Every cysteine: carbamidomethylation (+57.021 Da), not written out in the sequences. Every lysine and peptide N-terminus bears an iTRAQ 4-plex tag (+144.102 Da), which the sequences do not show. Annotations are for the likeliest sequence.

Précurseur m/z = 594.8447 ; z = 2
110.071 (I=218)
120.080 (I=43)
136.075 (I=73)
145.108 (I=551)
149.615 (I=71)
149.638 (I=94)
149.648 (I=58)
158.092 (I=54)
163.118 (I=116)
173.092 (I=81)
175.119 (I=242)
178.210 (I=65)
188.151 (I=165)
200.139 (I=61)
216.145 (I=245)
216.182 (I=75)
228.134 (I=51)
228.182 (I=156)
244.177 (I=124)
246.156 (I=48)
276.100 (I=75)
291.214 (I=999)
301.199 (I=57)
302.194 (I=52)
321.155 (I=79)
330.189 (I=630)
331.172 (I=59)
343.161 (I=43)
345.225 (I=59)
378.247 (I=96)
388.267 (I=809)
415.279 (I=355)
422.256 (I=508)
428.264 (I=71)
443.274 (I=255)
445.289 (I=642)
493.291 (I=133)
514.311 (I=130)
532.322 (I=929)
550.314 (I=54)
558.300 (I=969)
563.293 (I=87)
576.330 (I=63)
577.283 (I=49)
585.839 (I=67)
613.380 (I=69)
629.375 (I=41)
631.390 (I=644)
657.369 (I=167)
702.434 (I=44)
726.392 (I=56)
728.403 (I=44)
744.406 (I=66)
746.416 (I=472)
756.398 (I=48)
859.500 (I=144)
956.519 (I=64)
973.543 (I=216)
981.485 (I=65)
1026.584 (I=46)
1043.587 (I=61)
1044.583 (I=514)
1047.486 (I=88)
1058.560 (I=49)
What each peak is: 145.108 cleaved tag, 188.151 a1, 200.139 int NI-CO, 216.145 b1, 228.134 int NI, 291.214 y1, 302.194 a2, 330.189 b2, 343.161 int NID, 388.267 y2, 415.279 a3, 428.264 y3-NH3, 443.274 b3, 445.289 y3, 514.311 y4-H2O, 532.322 y4, 558.300 b4, 585.839 precursor-H2O 2+, 613.380 y5-H2O, 629.375 a5, 631.390 y5, 657.369 b5, 726.392 b6-H2O, 728.403 y6-H2O, 744.406 b6, 746.416 y6, 859.500 y7, 956.519 y8-NH3, 973.543 y8
Peptide call: ANIDVSGPK [firm]
Modifications: only the fixed ones; Elemental formula: C46[13C]6H89N13[15N]2O16; Monoisotopic mass: 1187.6754 Da; Precursor mass error: -0.4 ppm; Matched intensity: 71%; Backbone bonds with an ion: 8 of 8; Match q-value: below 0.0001; Protein: AHNAK nucleoprotein (Ahnak, E9Q616); Species: Mus musculus; Order taken from the database: none

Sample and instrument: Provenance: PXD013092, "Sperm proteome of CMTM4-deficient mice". This sample is of Mus musculus origin. Experimental condition: material: sperm; itraq mix: Cmtm4 knockout and wild type. Digestion enzyme: trypsin. The instrument was Q Exactive.